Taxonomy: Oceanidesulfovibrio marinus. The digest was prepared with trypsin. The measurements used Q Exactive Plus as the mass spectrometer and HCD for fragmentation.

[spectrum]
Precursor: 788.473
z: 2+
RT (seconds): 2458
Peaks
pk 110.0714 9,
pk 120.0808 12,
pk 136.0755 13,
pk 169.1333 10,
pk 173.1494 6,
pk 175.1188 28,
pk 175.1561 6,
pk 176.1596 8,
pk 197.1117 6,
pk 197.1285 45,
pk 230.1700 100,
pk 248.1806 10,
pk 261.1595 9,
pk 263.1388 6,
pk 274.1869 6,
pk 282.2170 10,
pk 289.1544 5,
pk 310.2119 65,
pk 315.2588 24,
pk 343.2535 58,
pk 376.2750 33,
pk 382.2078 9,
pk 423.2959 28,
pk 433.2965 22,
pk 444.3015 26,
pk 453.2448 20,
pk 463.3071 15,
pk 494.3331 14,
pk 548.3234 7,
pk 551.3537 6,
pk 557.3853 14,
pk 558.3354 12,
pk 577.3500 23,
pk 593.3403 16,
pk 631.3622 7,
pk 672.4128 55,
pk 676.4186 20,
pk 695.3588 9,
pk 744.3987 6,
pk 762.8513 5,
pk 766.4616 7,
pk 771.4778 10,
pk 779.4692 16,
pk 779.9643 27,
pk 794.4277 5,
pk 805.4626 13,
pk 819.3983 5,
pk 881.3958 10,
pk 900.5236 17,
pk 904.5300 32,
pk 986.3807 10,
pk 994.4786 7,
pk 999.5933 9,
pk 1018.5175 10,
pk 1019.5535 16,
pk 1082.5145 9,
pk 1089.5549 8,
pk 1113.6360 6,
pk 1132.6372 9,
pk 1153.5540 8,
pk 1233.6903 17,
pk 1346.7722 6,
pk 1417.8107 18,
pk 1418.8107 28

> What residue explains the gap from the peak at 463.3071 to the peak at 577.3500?
The distance between the peaks is 114.0429, which fits the residue mass of asparagine (N), 114.0429.

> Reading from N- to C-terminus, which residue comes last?
K, lysine.

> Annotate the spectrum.
y1 +K(tmt) at 376.2750, y2 +S at 463.3071, y3 +N at 577.3500, y4 +V at 676.4186, y5 +E at 805.4626, y6 +V at 904.5300, y7 +D at 1019.5535, y8 +L at 1132.6372, y9 +T at 1233.6903, b1 +(tmt)-L at 343.2535, b2 +T at 444.3015, b3 +L at 557.3853, b4 +D at 672.4128, b5 +V at 771.4778, b6 +E at 900.5236, b7 +V at 999.5933, b8 +N at 1113.6360, a1 at 315.2588, precursor-H2O 2+ at 779.4692, precursor-NH3 2+ at 779.9643, cleaved tag at 230.1700

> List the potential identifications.
(tmt)-LTLDVEVNSK(tmt)
Posterior probability: 0.99

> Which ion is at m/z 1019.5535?
The annotation at m/z 1019.5535 is y7, which stands for the last 7 residues (DVEVNSK), charge 1+.

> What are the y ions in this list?
y1, y2, y3, y4, y5, y6, y7, y8 and y9.

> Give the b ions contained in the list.
b1, b2, b3, b4, b5, b6, b7 and b8.